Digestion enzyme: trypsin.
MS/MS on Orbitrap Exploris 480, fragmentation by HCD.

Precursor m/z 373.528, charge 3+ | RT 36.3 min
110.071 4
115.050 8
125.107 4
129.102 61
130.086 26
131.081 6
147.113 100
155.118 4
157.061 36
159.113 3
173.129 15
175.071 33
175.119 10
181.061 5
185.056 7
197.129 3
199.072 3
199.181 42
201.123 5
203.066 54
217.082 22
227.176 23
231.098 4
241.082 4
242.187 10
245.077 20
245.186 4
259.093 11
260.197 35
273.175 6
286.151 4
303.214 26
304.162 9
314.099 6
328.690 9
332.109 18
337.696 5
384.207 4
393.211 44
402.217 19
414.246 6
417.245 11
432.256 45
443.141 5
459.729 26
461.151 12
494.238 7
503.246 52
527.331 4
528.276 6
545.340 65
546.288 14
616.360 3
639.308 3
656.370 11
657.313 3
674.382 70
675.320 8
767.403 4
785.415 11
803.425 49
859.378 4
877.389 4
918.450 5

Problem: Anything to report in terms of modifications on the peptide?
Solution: No, none to report.

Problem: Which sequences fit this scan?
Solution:
* LSDEEIERK 99%

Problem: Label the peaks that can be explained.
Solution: 129.102 y1-H2O, 130.086 y1-NH3, 147.113 y1, 173.129 a2, 175.071 int. SD-CO, 185.056 int. SD-H2O, 201.123 b2, 203.066 int. SD, 217.082 int. DE-CO, 231.098 int. EE-CO, 241.082 int. EE-H2O, 245.077 int. DE, 259.093 int. EE, 273.175 y4 2+, 286.151 int. ER, 303.214 y2, 314.099 int. SDE-H2O, 328.690 y5-H2O 2+, 332.109 int. SDE, 337.696 y5 2+, 393.211 y6-H2O 2+, 402.217 y6 2+, 414.246 y3-H2O, 432.256 y3, 459.729 y7 2+, 461.151 int. SDEE, 494.238 y8-H2O 2+, 503.246 y8 2+, 527.331 y4-H2O, 528.276 int. EIER, 545.340 y4, 656.370 y5-H2O, 674.382 y5, 785.415 y6-H2O, 803.425 y6, 918.450 y7